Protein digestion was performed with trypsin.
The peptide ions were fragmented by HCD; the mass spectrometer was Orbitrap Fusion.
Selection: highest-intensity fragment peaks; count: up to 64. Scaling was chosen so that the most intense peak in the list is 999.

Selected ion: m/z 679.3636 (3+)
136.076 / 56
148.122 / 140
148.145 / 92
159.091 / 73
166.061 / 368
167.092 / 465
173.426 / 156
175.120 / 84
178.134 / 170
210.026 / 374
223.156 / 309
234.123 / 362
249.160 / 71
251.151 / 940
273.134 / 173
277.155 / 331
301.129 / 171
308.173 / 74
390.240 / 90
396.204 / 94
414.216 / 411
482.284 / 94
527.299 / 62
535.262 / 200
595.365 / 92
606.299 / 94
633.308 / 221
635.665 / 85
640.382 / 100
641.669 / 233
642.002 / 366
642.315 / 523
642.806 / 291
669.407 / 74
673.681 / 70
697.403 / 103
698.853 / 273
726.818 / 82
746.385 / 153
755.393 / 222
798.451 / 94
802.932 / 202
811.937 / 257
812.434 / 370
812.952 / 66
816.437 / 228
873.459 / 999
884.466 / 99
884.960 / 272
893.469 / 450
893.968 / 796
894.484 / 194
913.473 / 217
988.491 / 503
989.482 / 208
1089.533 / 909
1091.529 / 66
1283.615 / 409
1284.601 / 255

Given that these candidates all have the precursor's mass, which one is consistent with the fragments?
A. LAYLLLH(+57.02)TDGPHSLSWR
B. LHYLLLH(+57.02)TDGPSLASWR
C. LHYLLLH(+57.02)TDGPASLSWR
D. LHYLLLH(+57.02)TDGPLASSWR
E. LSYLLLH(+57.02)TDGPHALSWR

Best fit: D
Per candidate, the matched b and y ions number 1 for A, 15 for B, 15 for C, 17 for D and 1 for E.

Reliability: fairly confident, 90%
Ion assignments:
175.120	y1 +R
535.262	y4 +SSW
606.299	y5 +A
816.437	y7 +PL
873.459	y8 +G
988.491	y9 +D
1089.533	y10 +T
1283.615	y11 +H(+57.02)
642.315	y11(2+)
698.853	y12(2+) +L
755.393	y13(2+) +L
811.937	y14(2+) +L
893.469	y15(2+) +Y
641.669	y16(3+) +H
251.151	b2 +LH
414.216	b3 +Y
527.299	b4 +L
640.382	b5 +L
633.308	y11-H2O(2+)
746.385	y13-H2O(2+)
802.932	y14-H2O(2+)
884.466	y15-H2O(2+)
884.960	y15-NH3(2+)
396.204	b3-H2O
223.156	a2
673.681	prec-NH3(3+)
249.160	YL-CO internal
273.134	HY-CO internal
277.155	YL internal
301.129	HY internal
308.173	LH(+57.02) internal
390.240	YLL internal
136.076	immonium Y
159.091	immonium W
642.002	y16(3+) 13C
812.434	y14(2+) 13C
893.968	y15(2+) 13C